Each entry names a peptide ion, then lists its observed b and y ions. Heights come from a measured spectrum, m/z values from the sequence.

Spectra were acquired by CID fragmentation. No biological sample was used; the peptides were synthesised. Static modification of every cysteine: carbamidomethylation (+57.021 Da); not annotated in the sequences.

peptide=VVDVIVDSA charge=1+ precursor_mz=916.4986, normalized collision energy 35
314.171,8 b3
413.239,19 b4
504.266,7 y5
526.324,68 b5
603.335,3 y6
625.392,63 b6
718.362,4 y7
740.419,56 b7
827.451,100 b8

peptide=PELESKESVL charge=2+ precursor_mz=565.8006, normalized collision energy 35
227.103,32 b2
231.170,5 y2
340.187,15 b3
407.203,5 b7²⁺
447.245,3 y4
450.719,10 b8²⁺
452.753,4 y8²⁺
469.229,35 b4
500.253,71 b9²⁺
517.274,2 y9²⁺
556.261,100 b5
575.340,7 y5
662.372,24 y6
684.356,6 b6
791.415,19 y7
813.399,5 b7
900.431,7 b8
904.499,49 y8
999.499,15 b9
1033.541,5 y9

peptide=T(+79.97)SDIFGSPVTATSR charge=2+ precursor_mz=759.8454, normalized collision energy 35
262.151,4 y2
269.053,3 b2
363.199,13 y3
366.206,1 y7²⁺
384.080,12 b3
434.236,10 y4
438.233,1 y9²⁺
497.164,12 b4
511.767,3 y10²⁺
535.283,23 y5
568.309,14 y11²⁺
625.822,12 y12²⁺
634.352,3 y6
644.233,31 b5
731.405,85 y7
788.286,9 b7
818.437,35 y8
875.458,100 y9
984.407,5 b9
1022.527,71 y10
1085.455,3 b10
1135.611,10 y11
1156.492,3 b11
1250.638,1 y12
1257.540,2 b12
1344.572,1 b13

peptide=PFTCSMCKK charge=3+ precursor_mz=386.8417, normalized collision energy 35
147.113,3 y1
218.123,4 y3²⁺
245.128,8 b2
275.208,3 y2
283.643,4 y4²⁺
327.159,3 y5²⁺
346.176,3 b3
407.174,6 y6²⁺
435.238,19 y3
457.698,100 y7²⁺
506.207,8 b4
531.232,82 y8²⁺
566.279,7 y4
593.239,6 b5
653.311,8 y5
813.342,4 y6

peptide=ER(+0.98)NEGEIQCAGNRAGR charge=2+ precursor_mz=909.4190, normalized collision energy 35
303.178,5 y3
401.178,2 b3
495.238,1 y9²⁺
551.780,23 y10²⁺
616.302,4 y11²⁺
630.343,3 y6
644.812,75 y12²⁺
680.283,1 b12²⁺
701.380,2 y7
709.334,16 y13²⁺
758.334,37 b13²⁺
766.355,100 y14²⁺
793.852,5 b14²⁺
822.363,8 b15²⁺
829.369,2 b7
844.898,43 y15²⁺
861.411,17 y8
989.469,3 y9
1102.553,12 y10
1288.618,2 y12
1359.559,2 b12
1417.660,2 y13
1515.661,5 b13
1586.698,2 b14
1643.719,4 b15

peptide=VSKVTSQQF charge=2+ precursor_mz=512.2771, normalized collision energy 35
166.086,29 y1
187.108,15 b2
294.145,100 y2
315.203,30 b3
365.708,8 b7²⁺
414.271,52 b4
419.227,3 y7²⁺
422.203,14 y3
429.738,89 b8²⁺
462.743,15 y8²⁺
515.319,2 b5
602.351,20 b6
610.283,35 y5
709.352,49 y6
730.409,80 b7
837.446,37 y7
858.468,65 b8
924.479,17 y8

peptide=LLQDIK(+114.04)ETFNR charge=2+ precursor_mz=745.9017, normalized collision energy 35
227.175,5 b2
289.162,13 y2
355.234,10 b3
436.230,29 y3
454.733,14 y6²⁺
470.261,30 b4
511.275,9 y7²⁺
528.290,2 b8²⁺
537.278,54 y4
568.788,3 y8²⁺
583.345,29 b5
601.824,3 b9²⁺
632.818,40 y9²⁺
658.846,5 b10²⁺
666.321,71 y5
689.360,57 y10²⁺
825.483,31 b6
908.458,100 y6
954.525,20 b7
1021.543,25 y7
1055.573,16 b8
1136.569,49 y8
1202.642,10 b9
1264.628,16 y9
1316.684,8 b10
1377.712,1 y10

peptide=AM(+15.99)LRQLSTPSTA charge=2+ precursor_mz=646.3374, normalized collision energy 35
278.135,1 y3
375.187,44 y4
459.247,2 b8²⁺
476.235,15 y5
480.759,2 y9²⁺
488.265,3 b4
507.774,3 b9²⁺
537.301,2 y10²⁺
551.290,9 b10²⁺
563.267,8 y6
601.814,22 b11²⁺
610.819,5 y11²⁺
616.324,6 b5
676.351,1 y7
729.408,15 b6
804.410,3 y8
816.440,17 b7
917.487,100 b8
1014.540,2 b9
1073.595,2 y10
1101.572,3 b10

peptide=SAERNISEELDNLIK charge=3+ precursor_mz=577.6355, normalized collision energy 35
260.197,10 y2
288.119,4 b3
336.177,8 b6²⁺
358.221,8 y6²⁺
373.281,3 y3
379.693,19 b7²⁺
422.742,5 y7²⁺
444.220,21 b4
487.324,17 y4
508.736,39 b9²⁺
530.780,10 y9²⁺
558.263,6 b5
565.278,53 b10²⁺
602.351,63 y5
622.791,6 b11²⁺
671.347,25 b6
679.813,8 b12²⁺
715.435,45 y6
722.394,12 y12²⁺
736.355,73 b13²⁺
758.379,18 b7
786.915,35 y13²⁺
792.897,100 b14²⁺
822.434,1 y14²⁺
844.477,35 y7
887.422,11 b8
973.520,21 y8
1016.464,12 b9
1060.552,12 y9

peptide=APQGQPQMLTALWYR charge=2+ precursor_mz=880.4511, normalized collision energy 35
297.156,3 b3
338.182,5 y2
354.177,2 b4
482.236,21 b5
524.262,12 y3
637.346,8 y4
639.837,6 y10²⁺
707.347,2 b7
708.383,10 y5
732.377,2 y12²⁺
796.406,7 y13²⁺
809.430,14 y6
838.388,7 b8
844.932,21 y14²⁺
922.515,8 y7
951.472,5 b9
1052.519,2 b10
1053.555,8 y8
1123.556,3 b11
1181.614,3 y9
1236.641,7 b12
1278.666,100 y10
1406.725,4 y11
1422.720,2 b13
1463.746,10 y12
1585.783,2 b14
1591.805,2 y13

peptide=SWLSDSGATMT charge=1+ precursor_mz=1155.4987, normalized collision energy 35
567.244,5 y6
589.262,3 b5
676.294,6 b6
682.271,5 y7
733.315,6 b7
769.303,14 y8
804.352,33 b8
882.387,14 y9
905.400,50 b9
1036.440,100 b10

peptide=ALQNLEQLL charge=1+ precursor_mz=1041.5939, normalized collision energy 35
427.230,1 b4
502.287,1 y4
540.314,12 b5
615.371,2 y5
669.357,23 b6
729.414,3 y6
797.415,36 b7
857.473,5 y7
910.499,100 b8

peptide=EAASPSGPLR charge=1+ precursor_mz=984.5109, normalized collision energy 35
385.256,5 y3
442.277,12 y4
626.362,23 y6
713.394,12 y7
784.431,10 y8
810.399,2 b9
855.468,100 y9

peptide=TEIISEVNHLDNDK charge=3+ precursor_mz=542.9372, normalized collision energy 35
231.098,12 b2
344.182,5 b3
457.266,2 b4
477.736,2 y8²⁺
585.773,17 y10²⁺
642.315,36 y11²⁺
698.857,100 y12²⁺
763.378,1 y13²⁺